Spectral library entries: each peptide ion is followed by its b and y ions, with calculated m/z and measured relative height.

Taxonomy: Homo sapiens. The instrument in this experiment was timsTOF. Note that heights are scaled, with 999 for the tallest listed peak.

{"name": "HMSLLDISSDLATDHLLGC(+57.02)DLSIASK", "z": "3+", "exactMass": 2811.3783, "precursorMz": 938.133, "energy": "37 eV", "mz_values": [234.145, 269.107, 305.182, 356.139, 469.223, 618.382, 657.348, 697.334, 733.409, 750.356, 810.418, 818.885, 875.427, 914.959, 931.969, 950.461, 1001.991, 1058.533, 1063.545, 1099.509, 1172.589, 1254.609, 1272.647, 1283.630, 1290.128, 1333.644, 1338.167, 1384.678, 1499.705, 1600.800], "intensity_values": [522, 644, 387, 702, 806, 864, 496, 522, 516, 728, 419, 632, 367, 999, 509, 541, 651, 670, 567, 387, 728, 271, 412, 567, 445, 425, 541, 412, 445, 200], "annotation": ["y_2", "b_2", "y_3", "b_3", "b_4", "y_6", "y_12++", "b_6", "y_7", "b_14++", "b_7", "b_15++", "b_16++", "y_17++", "b_17++", "y_9", "y_19++", "y_20++", "y_10", "b_10", "y_22++", "b_23++", "y_24++", "b_12", "b_24++", "b_25++", "y_25++", "b_13", "b_14", "y_15"]}

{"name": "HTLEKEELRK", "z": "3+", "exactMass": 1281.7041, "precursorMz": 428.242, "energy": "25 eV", "mz_values": [401.743, 416.298, 481.241, 522.806, 545.341, 674.383, 867.421, 931.521], "intensity_values": [516, 999, 233, 394, 333, 577, 605, 411], "annotation": ["y_6++", "y_3", "b_4", "y_8++", "y_4", "y_5", "b_7", "y_7"]}

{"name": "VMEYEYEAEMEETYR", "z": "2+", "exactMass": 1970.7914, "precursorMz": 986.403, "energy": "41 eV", "mz_values": [231.116, 360.159, 568.273, 652.265, 697.315, 944.371, 957.398, 1028.435, 1320.541], "intensity_values": [809, 923, 557, 468, 607, 443, 999, 594, 873], "annotation": ["b_2", "b_3", "y_4", "b_5", "y_5", "b_7", "y_7", "y_8", "y_10"]}

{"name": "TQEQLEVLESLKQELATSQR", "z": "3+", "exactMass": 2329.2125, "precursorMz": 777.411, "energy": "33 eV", "mz_values": [230.114, 359.156, 487.215, 491.257, 530.791, 562.294, 600.299, 675.378, 695.370, 699.877, 751.912, 801.446, 804.421, 865.968, 920.489, 922.510, 932.480, 986.539, 1051.060, 1070.536, 1173.659, 1389.733], "intensity_values": [685, 225, 319, 549, 643, 371, 769, 214, 800, 800, 722, 999, 309, 507, 507, 434, 225, 309, 580, 152, 314, 225], "annotation": ["b_2", "b_3", "b_4", "y_4", "y_9++", "y_5", "b_5", "y_6", "y_12++", "b_12++", "y_13++", "y_14++", "y_7", "y_15++", "b_16++", "y_16++", "y_8", "y_17++", "y_18++", "b_9", "y_10", "y_12"]}

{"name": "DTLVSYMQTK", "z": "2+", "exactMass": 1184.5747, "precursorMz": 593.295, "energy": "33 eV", "mz_values": [248.160, 330.166, 376.219, 507.260, 670.323, 757.355, 856.423, 969.507], "intensity_values": [290, 292, 423, 227, 190, 999, 762, 327], "annotation": ["y_2", "b_3", "y_3", "y_4", "y_5", "y_6", "y_7", "y_8"]}